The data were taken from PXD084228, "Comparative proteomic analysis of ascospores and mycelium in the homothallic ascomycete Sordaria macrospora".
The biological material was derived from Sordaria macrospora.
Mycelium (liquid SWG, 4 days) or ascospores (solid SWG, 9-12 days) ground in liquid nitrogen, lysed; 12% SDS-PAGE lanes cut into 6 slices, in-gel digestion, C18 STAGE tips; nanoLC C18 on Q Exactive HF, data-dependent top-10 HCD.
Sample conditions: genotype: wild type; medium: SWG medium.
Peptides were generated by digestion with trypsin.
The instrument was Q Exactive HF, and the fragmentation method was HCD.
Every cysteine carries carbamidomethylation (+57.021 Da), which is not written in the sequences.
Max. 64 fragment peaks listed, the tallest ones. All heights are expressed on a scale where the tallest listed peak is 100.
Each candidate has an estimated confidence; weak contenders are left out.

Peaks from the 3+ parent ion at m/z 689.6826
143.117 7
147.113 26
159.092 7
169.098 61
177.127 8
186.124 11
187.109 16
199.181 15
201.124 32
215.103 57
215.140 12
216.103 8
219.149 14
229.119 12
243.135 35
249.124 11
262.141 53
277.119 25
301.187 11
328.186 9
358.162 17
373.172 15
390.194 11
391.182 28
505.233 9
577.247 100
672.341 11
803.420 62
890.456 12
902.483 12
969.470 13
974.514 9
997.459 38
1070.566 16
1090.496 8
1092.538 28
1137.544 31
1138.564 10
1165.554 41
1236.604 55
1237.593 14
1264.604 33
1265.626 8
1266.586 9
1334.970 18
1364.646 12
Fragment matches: none made
Rank 1: unassigned
Measured neutral mass: 2066.026 Da